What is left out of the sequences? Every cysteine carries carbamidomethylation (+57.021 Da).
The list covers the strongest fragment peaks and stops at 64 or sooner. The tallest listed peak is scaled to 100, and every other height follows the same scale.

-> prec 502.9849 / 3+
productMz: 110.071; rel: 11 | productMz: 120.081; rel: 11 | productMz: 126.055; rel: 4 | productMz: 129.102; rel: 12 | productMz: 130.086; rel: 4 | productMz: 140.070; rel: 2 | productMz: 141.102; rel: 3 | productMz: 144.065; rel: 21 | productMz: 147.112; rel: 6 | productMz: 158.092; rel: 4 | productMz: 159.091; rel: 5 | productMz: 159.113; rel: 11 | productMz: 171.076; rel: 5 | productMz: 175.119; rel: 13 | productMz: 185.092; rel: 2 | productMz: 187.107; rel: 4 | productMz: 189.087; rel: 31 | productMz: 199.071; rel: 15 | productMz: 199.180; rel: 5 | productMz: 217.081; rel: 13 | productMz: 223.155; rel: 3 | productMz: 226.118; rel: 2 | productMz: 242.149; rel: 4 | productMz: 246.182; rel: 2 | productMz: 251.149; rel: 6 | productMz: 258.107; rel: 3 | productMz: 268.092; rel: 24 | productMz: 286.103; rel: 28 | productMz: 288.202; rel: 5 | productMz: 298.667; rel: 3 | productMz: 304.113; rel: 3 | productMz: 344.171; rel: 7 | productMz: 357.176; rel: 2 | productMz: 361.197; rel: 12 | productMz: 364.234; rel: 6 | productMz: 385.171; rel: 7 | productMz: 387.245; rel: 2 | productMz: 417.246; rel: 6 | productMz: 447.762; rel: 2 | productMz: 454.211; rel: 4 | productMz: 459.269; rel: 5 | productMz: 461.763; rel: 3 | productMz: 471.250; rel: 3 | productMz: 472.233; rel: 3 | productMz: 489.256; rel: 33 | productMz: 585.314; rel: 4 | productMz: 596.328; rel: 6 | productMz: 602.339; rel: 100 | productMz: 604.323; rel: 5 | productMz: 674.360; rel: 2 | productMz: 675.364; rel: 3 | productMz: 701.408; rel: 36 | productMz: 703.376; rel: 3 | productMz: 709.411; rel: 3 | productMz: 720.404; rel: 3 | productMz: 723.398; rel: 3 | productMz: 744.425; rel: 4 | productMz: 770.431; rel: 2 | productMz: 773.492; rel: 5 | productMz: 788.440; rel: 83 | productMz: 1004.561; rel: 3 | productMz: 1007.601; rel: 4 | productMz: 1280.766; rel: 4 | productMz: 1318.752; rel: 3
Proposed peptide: IIHLEKPFAVLVK (90%)
Chemical formula: C74H123N17O16; Monoisotopic mass: 1505.9334 Da; Error: -0.3 ppm; Intensity explained: 11%; Backbone bonds with an ion: 5 of 12; Neutral mass: 1505.933 Da
Peak annotations: 110.071 = H immonium, 120.081 = F immonium, 129.102 = y1-H2O, 130.086 = y1-NH3, 147.112 = y1, 199.180 = a2, 246.182 = y2, 364.234 = b3, 387.245 = y7^2, 773.492 = y7, 1280.766 = y11

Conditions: The peptides result from digestion with trypsin. The instrument in this experiment was Orbitrap Fusion Lumos.